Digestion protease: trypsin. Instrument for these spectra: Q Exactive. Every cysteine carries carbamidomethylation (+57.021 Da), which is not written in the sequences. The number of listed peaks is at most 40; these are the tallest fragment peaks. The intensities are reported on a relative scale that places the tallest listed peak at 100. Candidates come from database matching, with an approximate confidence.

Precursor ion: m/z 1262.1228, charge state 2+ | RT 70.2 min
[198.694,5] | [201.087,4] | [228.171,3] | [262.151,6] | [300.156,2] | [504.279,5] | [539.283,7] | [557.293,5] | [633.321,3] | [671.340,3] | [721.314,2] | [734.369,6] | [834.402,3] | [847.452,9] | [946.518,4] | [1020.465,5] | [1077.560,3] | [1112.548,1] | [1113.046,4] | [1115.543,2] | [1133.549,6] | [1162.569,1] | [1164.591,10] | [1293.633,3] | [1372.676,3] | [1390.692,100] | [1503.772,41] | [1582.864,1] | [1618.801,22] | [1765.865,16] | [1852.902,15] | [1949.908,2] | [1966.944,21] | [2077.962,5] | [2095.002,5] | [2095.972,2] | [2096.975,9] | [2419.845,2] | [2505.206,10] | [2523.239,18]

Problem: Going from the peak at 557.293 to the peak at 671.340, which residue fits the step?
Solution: For a gap of 114.047, the match is asparagine (N), with residue mass 114.043.

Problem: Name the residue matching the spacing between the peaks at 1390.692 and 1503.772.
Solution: The separation is 113.080, consistent with leucine or isoleucine (L/I) at residue mass 113.084.

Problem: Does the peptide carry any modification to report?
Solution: The answer is no.

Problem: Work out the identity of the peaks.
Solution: 201.087 b2, 228.171 VK internal, 262.151 y2, 300.156 b3, 504.279 y4, 539.283 b5-H2O, 557.293 b5, 633.321 y5, 671.340 b6, 734.369 y6, 847.452 y7, 946.518 y8, 1020.465 b9, 1077.560 y9, 1112.548 y19++, 1115.543 b10-H2O, 1133.549 b10, 1164.591 y10, 1293.633 y11, 1372.676 y12-H2O, 1390.692 y12, 1503.772 y13, 1618.801 y14, 1765.865 y15, 1852.902 y16, 1949.908 y17-NH3, 1966.944 y17, 2077.962 y18-H2O, 2095.972 y18, 2523.239 precursor

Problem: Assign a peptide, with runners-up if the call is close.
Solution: EAVKENSFDLPESMVLTELESR
Estimated confidence: 99%

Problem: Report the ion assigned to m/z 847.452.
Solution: The signal at m/z 847.452 corresponds to y7, namely the last 7 residues (LTELESR), charge 1+.

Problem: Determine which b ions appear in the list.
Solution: b2, b3, b5, b6, b9 and b10.

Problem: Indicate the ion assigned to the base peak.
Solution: The ion at m/z 1390.692 is y12, corresponding to the last 12 residues (PESMVLTELESR), charge 1+.

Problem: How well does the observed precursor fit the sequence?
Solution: The error is +4.0 ppm relative to the theoretical m/z of 1262.1178.